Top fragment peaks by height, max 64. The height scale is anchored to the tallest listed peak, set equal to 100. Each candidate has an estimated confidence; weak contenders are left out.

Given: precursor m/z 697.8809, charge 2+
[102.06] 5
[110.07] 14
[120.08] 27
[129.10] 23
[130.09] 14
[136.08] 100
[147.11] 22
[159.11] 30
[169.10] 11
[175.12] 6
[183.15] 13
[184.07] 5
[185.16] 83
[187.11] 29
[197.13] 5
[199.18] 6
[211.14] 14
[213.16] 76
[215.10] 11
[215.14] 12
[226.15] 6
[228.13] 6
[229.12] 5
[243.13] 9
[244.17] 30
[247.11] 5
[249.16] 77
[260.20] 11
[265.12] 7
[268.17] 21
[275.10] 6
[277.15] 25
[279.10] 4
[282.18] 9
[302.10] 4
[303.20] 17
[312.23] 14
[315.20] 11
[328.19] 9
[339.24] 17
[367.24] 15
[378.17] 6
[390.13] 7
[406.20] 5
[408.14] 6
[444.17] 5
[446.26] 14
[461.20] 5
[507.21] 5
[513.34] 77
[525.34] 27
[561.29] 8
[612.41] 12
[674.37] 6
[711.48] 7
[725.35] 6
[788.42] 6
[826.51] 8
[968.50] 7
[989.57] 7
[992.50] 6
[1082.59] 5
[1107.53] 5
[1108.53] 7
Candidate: YLEYDVVPLGVK
Confidence: very strong
Formula: C67H103N13O19
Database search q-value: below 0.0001
Precursor neutral mass: 1393.747 Da
Order not shown by the fragments: Y1-L2, P8-L9, G10-V11
Annotated peaks:
[102.06] 5 "imm(E)"
[110.07] 14 "unknown"
[120.08] 27 "unknown"
[129.10] 23 "y1-18"
[130.09] 14 "y1-17"
[136.08] 100 "imm(Y)"
[147.11] 22 "y1"
[159.11] 30 "unknown"
[169.10] 11 "unknown"
[175.12] 6 "unknown"
[183.15] 13 "unknown"
[184.07] 5 "unknown"
[185.16] 83 "unknown"
[187.11] 29 "unknown"
[197.13] 5 "unknown"
[199.18] 6 "unknown"
[211.14] 14 "unknown"
[213.16] 76 "unknown"
[215.10] 11 "unknown"
[215.14] 12 "unknown"
[226.15] 6 "unknown"
[228.13] 6 "unknown"
[229.12] 5 "unknown"
[243.13] 9 "unknown"
[244.17] 30 "unknown"
[247.11] 5 "unknown"
[249.16] 77 "a2"
[260.20] 11 "unknown"
[265.12] 7 "unknown"
[268.17] 21 "int. PLG"
[275.10] 6 "unknown"
[277.15] 25 "b2"
[279.10] 4 "unknown"
[282.18] 9 "unknown"
[302.10] 4 "unknown"
[303.20] 17 "y3"
[312.23] 14 "unknown"
[315.20] 11 "unknown"
[328.19] 9 "unknown"
[339.24] 17 "unknown"
[367.24] 15 "int. VPLG"
[378.17] 6 "int. YDV"
[390.13] 7 "int. EYD-18"
[406.20] 5 "b3"
[408.14] 6 "int. EYD"
[444.17] 5 "unknown"
[446.26] 14 "unknown"
[461.20] 5 "unknown"
[507.21] 5 "int. EYDV"
[513.34] 77 "y5"
[525.34] 27 "unknown"
[561.29] 8 "unknown"
[612.41] 12 "y6"
[674.37] 6 "unknown"
[711.48] 7 "y7"
[725.35] 6 "unknown"
[788.42] 6 "unknown"
[826.51] 8 "y8"
[968.50] 7 "unknown"
[989.57] 7 "y9"
[992.50] 6 "unknown"
[1082.59] 5 "unknown"
[1107.53] 5 "unknown"
[1108.53] 7 "unknown"

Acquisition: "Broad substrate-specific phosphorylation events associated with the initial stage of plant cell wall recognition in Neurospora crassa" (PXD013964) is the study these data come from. Sampled organism(s): Neurospora crassa. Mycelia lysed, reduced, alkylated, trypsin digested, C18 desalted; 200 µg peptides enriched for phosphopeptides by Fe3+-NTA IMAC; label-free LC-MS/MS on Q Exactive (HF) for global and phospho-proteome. Sample conditions: strain: FGSC 2489; genotype: wild type; medium: Vogel's salts, pre-grown on 2% sucrose; treatment: D-galacturonic acid + L-rhamnose; dose: 1 mM each; time: 2 minute. The digest was prepared with trypsin.